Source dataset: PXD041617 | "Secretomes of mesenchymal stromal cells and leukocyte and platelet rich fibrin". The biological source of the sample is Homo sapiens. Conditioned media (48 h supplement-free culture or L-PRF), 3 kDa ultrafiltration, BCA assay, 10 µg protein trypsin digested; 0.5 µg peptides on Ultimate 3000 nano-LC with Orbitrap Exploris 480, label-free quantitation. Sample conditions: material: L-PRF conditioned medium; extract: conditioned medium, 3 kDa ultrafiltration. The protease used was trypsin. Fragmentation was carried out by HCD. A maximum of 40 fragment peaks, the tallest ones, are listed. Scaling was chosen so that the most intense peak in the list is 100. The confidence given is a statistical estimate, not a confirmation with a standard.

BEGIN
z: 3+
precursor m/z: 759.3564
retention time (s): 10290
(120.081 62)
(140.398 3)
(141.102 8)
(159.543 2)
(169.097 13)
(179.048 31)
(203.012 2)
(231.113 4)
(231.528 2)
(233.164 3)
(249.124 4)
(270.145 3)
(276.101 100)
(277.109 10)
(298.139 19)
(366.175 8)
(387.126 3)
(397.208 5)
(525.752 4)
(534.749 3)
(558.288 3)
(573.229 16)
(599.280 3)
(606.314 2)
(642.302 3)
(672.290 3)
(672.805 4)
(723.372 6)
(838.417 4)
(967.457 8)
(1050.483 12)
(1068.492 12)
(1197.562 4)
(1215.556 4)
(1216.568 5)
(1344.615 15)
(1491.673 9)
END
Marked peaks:
y2 276.101
immonium F 120.081
y1 179.048
int(PAE) 298.139
y5 573.229
b11 1344.615
int(PA) 169.097
b9 1068.492
b9-H2O 1050.483
b12 1491.673
b3 366.175
b8 967.457
int(PA-CO) 141.102
b6 723.372
int(VPAE) 397.208
b10 13C 1216.568
int(TF) 249.124
b11 2+ 672.805
b7 838.417
b10 1215.556
b9-H2O 2+ 525.752
int(TF-H2O) 231.113
b10-H2O 1197.562
y6 672.290
b9 2+ 534.749
b10-H2O 2+ 599.280
y3-H2O 387.126
Top candidate: DLHPLFDETFEFLVPAEPC[Carbamidomethyl] (confidence 0.99)
Molecular formula: C106H150N22O32S; Theoretical neutral mass: 2275.0507 Da; Error: -1.5 ppm; Cleavages seen: 12 of 18; Protein match: Protein unc-13 homolog D (UNC13D, Q70J99); Taxon: Homo sapiens; Specificity: one end was not made by the enzyme; Stretches of unproven order: D1-H3, P4-F6, P15-E17